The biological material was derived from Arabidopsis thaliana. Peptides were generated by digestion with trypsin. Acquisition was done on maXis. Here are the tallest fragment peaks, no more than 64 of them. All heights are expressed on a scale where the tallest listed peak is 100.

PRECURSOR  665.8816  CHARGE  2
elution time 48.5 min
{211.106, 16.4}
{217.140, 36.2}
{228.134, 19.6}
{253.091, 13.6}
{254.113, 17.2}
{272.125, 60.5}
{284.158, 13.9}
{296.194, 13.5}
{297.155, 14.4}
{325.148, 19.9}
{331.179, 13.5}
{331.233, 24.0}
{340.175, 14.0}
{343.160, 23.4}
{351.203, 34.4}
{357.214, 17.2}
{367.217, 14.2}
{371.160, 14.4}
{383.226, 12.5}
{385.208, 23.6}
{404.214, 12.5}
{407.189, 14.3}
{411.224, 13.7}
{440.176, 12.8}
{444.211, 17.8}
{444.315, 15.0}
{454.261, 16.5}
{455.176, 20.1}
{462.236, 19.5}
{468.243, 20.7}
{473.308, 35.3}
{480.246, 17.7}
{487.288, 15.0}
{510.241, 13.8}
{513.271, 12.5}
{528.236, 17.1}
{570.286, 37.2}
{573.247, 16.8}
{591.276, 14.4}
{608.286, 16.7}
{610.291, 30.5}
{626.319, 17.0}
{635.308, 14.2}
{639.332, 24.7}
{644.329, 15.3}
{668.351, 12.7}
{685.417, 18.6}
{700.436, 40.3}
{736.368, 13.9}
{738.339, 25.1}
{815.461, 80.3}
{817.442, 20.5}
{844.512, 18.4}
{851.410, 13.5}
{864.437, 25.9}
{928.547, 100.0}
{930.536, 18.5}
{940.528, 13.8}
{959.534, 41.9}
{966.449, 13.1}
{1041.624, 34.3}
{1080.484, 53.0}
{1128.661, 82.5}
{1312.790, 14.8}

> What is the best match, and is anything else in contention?
TTSIIDNINIVK
Match confidence: confident, 99%
Next best: none

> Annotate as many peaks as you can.
272.125 -> b3-H2O | 343.160 -> internal IDN | 385.208 -> b4-H2O | 473.308 -> y4 | 700.436 -> y6 | 815.461 -> y7 | 928.547 -> y8 | 1041.624 -> y9 | 1128.661 -> y10

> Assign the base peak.
m/z 928.547 is labelled y8, which refers to the last 8 residues (IDNINIVK), charge 1+.